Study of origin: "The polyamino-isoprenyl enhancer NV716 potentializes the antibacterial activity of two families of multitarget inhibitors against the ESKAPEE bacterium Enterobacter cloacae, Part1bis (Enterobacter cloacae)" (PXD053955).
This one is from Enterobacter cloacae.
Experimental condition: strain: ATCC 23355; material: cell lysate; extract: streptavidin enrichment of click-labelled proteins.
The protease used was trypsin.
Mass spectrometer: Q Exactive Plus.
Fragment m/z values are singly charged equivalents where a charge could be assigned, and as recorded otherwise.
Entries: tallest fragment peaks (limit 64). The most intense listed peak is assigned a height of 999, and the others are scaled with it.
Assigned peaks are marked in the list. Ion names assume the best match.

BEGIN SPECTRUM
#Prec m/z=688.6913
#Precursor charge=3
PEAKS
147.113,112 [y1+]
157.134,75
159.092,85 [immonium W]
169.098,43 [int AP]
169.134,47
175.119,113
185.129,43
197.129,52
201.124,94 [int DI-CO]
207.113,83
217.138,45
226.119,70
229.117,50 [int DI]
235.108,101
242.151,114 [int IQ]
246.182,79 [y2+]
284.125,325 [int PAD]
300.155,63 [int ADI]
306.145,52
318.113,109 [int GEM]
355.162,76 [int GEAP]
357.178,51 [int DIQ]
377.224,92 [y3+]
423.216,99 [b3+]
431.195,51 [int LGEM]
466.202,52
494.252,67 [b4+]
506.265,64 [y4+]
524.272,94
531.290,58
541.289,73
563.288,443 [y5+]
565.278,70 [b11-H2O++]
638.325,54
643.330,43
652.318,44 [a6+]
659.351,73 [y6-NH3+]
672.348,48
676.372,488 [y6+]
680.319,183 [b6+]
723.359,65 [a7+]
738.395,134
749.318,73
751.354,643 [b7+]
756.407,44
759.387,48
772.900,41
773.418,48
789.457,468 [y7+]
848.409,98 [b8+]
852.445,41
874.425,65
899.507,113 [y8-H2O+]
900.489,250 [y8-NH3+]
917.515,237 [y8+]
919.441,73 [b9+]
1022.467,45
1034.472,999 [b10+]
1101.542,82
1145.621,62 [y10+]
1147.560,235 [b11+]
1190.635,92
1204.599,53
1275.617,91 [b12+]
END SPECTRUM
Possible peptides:
1. WVHAGEAPADIQLLGEMVK (99%)
Modifications: none | Formula: C93H146N24O27S | Calculated mass: 2063.0510 Da | Matched intensity: 77% | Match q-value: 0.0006 | Source protein: Uronate isomerase (uxaC, A0A7H8UCS0) | Location: 436-454 | Neutral mass: 2063.052 Da | Order taken from the database: W1-H3, G5-E6